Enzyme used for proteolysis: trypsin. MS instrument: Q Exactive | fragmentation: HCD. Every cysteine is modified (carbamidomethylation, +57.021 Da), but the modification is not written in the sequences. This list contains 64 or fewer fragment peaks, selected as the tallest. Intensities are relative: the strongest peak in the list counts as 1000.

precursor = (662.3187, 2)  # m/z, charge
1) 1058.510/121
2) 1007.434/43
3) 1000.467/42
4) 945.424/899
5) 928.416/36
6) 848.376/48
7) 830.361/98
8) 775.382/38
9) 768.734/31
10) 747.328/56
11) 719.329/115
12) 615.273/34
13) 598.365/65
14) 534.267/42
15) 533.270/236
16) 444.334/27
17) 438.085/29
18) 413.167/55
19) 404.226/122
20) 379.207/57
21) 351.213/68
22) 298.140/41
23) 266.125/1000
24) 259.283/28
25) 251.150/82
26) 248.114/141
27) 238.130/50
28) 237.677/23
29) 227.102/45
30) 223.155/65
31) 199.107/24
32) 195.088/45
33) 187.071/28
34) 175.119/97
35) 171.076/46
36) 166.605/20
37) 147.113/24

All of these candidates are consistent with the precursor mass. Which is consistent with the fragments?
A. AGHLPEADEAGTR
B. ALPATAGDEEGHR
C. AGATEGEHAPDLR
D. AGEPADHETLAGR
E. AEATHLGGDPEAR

Final answer: A, AGHLPEADEAGTR. Counting the matched b and y ions gives 9 for A, 1 for B, 1 for C, 1 for D and 1 for E.

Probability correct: 0.99
Fragment assignments:
  175.119 y_1
  187.071 int(AD)
  195.088 int(GH)
  199.107 int(PE-28)
  223.155 int(HL-28)
  227.102 int(PE)
  238.130 a_3
  248.114 b_3-18
  251.150 int(HL)
  266.125 b_3
  298.140 int(PEA)
  351.213 a_4
  379.207 b_4
  404.226 y_4
  413.167 int(PEAD)
  533.270 y_5
  719.329 y_7
  830.361 y_8-18
  848.376 y_8
  945.424 y_9
  1058.510 y_10